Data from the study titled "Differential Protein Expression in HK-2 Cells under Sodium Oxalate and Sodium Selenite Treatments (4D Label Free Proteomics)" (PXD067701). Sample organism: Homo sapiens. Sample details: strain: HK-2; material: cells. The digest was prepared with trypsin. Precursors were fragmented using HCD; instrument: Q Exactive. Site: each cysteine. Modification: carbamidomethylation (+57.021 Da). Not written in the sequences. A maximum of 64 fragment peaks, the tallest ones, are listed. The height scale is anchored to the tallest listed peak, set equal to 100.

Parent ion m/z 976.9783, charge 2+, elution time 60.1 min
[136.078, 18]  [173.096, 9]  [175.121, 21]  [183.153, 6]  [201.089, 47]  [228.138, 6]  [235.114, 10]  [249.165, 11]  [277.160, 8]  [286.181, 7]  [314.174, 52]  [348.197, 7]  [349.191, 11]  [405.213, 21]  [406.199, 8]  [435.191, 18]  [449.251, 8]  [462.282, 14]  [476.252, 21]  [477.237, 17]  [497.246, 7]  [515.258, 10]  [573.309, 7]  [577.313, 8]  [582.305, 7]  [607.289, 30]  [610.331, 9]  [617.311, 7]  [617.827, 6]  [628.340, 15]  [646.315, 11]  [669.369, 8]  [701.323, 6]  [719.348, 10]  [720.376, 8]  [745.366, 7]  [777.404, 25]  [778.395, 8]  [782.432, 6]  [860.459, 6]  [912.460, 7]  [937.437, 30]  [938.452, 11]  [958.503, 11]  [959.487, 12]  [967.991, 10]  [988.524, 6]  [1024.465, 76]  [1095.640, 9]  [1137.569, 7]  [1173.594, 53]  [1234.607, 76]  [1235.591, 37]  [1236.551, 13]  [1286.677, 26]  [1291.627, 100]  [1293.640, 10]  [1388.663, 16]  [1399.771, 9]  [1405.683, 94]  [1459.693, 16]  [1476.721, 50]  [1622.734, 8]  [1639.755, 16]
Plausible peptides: {"AEIYANGPISCGIMATER": "99%"}
Modified residues: only the fixed ones
Molecular formula: C82H133N23O28S2
Calculated monoisotopic mass: 1951.9132 Da
Precursor error: +14.8 ppm
Share of listed intensity explained: 67%
Backbone bonds with an ion: 15 of 17
From protein: Cathepsin Z (CTSZ, Q9UBR2)
Organism: Homo sapiens
Peptide ends: one end was not made by the enzyme
Stretches of unproven order: A1-E2, T16-E17
Peaks accounted for: 136.078 immonium Y | 173.096 a2 | 175.121 y1 | 201.089 b2 | 277.160 internal IY | 286.181 a3 | 314.174 b3 | 348.197 internal IYA | 405.213 y3 | 406.199 internal EIY | 476.252 y4 | 477.237 b4 | 607.289 y5 | 646.315 y12++ | 701.323 b7-H2O | 719.348 b7 | 720.376 y6 | 777.404 y7 | 912.460 b9-NH3 | 937.437 y8 | 1024.465 y9 | 1137.569 y10 | 1234.607 y11 | 1291.627 y12 | 1388.663 y13-NH3 | 1405.683 y13 | 1459.693 b14-H2O | 1476.721 y14 | 1622.734 y15-NH3 | 1639.755 y15